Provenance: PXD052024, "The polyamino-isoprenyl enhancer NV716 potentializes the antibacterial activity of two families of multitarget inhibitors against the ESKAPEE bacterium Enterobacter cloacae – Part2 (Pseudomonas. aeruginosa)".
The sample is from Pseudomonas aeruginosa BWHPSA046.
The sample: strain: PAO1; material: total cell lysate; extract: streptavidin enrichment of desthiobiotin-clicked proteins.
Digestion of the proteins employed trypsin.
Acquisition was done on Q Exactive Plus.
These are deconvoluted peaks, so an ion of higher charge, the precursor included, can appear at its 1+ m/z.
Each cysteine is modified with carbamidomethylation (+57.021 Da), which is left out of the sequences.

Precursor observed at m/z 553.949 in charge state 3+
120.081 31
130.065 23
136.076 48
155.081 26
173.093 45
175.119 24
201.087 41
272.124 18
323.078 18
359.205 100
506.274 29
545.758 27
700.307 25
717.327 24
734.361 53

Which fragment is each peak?
* 175.119 = y1
* 359.205 = y3
* 506.274 = y4
* 734.361 = y6
* 201.087 = b2
* 272.124 = b3
* 700.307 = b7
* 717.327 = y6-NH3
* 173.093 = a2
* 120.081 = imm(F)

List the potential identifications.
AEAALEDLLNNFPSR
How sure: near certain
Not ruled out: none

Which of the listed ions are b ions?
b2, b3 and b7.

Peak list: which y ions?
y1, y3, y4 and y6.